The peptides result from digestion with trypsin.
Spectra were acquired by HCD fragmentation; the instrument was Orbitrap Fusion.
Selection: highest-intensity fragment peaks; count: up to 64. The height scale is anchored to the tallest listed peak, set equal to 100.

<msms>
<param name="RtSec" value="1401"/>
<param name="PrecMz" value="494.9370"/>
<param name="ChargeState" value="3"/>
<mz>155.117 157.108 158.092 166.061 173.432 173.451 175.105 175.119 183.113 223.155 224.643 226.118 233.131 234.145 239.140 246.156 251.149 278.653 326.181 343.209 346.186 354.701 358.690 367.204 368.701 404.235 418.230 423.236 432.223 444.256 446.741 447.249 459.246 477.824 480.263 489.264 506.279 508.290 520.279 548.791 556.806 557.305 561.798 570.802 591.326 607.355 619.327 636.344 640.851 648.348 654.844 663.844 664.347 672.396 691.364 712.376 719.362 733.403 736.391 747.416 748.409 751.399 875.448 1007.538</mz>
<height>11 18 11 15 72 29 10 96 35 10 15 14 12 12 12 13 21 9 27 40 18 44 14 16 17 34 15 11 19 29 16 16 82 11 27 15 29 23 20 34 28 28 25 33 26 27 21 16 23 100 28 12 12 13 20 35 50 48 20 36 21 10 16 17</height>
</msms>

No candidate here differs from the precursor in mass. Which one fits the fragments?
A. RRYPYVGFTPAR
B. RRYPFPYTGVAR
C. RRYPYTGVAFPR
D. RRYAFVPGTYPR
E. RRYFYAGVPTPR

A fits best. Match counts for b and y ions: 18 for A, 7 for B, 8 for C, 5 for D and 5 for E.

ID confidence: 99%
What each peak is:
  157.108 b2(2+)
  158.092 y1-NH3
  175.119 y1
  246.156 y2
  278.653 b4-NH3(2+)
  326.181 y3-NH3
  343.209 y3
  368.701 b5(2+)
  418.230 b6(2+)
  444.256 y4
  446.741 b7(2+)
  459.246 b3-NH3
  489.264 precursor-NH3(3+)
  520.279 b8(2+)
  561.798 b9-H2O(2+)
  570.802 b9(2+)
  591.326 y5
  619.327 b10(2+)
  648.348 y6
  654.844 b11(2+)
  663.844 y11(2+)
  664.347 y11(2+) isotope
  719.362 b5-NH3
  736.391 b5
  747.416 y7
  875.448 b7-NH3
  1007.538 y9